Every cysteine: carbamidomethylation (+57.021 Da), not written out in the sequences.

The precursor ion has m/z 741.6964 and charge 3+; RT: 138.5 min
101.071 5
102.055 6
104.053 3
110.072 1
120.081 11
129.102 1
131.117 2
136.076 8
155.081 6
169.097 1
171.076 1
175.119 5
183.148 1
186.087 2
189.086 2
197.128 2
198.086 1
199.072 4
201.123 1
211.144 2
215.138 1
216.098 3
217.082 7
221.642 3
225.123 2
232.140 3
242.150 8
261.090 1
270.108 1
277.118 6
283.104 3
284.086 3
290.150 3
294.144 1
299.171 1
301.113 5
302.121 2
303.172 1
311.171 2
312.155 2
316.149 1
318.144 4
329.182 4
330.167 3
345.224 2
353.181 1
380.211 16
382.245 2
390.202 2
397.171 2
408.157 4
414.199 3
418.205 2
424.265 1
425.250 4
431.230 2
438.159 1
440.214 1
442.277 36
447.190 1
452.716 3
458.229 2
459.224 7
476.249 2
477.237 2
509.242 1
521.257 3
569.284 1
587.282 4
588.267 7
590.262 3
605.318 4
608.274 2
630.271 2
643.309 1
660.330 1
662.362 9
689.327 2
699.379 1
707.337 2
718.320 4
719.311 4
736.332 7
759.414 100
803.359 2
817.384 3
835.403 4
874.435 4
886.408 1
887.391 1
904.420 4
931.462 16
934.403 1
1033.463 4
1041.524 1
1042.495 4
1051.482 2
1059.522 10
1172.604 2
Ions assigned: y1 +R at 175.119, y2 +G at 232.140, y3 +L at 345.224, y4 +P at 442.277, y4(2+) at 221.642, y5(2+) +Y at 303.172, y6 +G at 662.362, y7 +P at 759.414, y7(2+) at 380.211, y8 +D at 874.435, y9 +G at 931.462, y10 +Q at 1059.522, y11 +L at 1172.604, b2 +QS at 216.098, b3 +L at 329.182, b4 +F at 476.249, b6 +EM at 736.332, b7 +V at 835.403, b9 +SE at 1051.482, y4-H2O at 424.265, y4-NH3 at 425.250, y10-NH3 at 1042.495, y10-H2O(2+) at 521.257, b2-H2O at 198.086, b2-NH3 at 199.072, b3-H2O at 311.171, b3-NH3 at 312.155, b4-NH3 at 459.224, b5-H2O at 587.282, b5-NH3 at 588.267, b6-H2O at 718.320, b6-NH3 at 719.311, b7-H2O at 817.384, b8-H2O at 904.420, b9-H2O at 1033.463, a1 at 101.071, PG internal at 155.081, PL-CO internal at 183.148, QG internal at 186.087, SE-CO internal at 189.086, SL internal at 201.123, PL internal at 211.144, SE internal at 217.082, LQ internal at 242.150, EM internal at 261.090, GDP internal at 270.108, FE internal at 277.118, LQG internal at 299.171, QGD internal at 301.113, VSE internal at 316.149, PGY internal at 318.144, SEL internal at 330.167, LFE internal at 390.202, FEM internal at 408.157, LQGD internal at 414.199, GYPL internal at 431.230, EMVS internal at 447.190, SLFE internal at 477.237, imm(E) at 102.055, imm(M) at 104.053, imm(F) at 120.081, imm(Y) at 136.076
Peptide call: QSLFEMVSELQGDPGYPLGR (0.99)
Modifications: none; Formula: C98H151N25O32S; Mass error: -0.2 ppm; Share of listed intensity explained: 86%; Bonds covered: 16 of 19; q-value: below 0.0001; Precursor neutral mass: 2222.067 Da; Order not shown by the fragments: Q1-S2, E5-M6, S8-E9

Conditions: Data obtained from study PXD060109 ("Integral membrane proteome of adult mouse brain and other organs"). This one is from Mus musculus. Experimental condition: genotype: wild type; material: spleen; extract: integral membrane fraction (carbonate-extracted); time: adult. The digest was prepared with trypsin.